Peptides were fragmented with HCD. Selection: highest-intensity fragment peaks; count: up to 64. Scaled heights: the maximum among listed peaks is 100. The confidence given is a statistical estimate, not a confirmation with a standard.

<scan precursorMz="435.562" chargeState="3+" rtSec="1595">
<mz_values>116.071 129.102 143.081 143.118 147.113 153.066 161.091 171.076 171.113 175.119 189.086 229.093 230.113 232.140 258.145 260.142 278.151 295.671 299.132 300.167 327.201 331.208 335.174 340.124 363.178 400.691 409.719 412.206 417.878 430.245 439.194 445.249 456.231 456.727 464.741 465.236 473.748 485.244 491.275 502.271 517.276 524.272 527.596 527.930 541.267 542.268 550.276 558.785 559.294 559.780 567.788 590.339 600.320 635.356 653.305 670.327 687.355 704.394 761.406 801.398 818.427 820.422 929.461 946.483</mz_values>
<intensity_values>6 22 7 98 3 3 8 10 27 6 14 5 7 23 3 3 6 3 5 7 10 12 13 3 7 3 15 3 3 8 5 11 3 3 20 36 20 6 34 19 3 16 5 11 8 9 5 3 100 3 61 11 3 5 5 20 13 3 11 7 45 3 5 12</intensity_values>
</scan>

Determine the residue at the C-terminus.
M (methionine).

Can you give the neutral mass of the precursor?
That works out to 1303.664 Da: (m/z − 1.00728) × 3.

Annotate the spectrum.
143.118 a2
567.788 y11++
818.427 y8
465.236 y9-NH3++
491.275 y4
171.113 b2
473.748 y9++
524.272 y10++
409.719 y8++
189.086 internal ST
687.355 y6-NH3
946.483 y9
761.406 y7
590.339 y5
171.076 internal ST-H2O
161.091 internal ST-CO
801.398 y8-NH3
230.113 internal TQ
278.151 y2
229.093 internal GGN
929.461 y9-NH3
260.142 y2-H2O
295.671 y5++
558.785 y11-H2O++
704.394 y6
258.145 b3

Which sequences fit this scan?
GLSTQGGNVGRKM, confident

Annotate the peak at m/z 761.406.
Peak at m/z 761.406, assigned y7: the last 7 residues (GNVGRKM), charge 1+.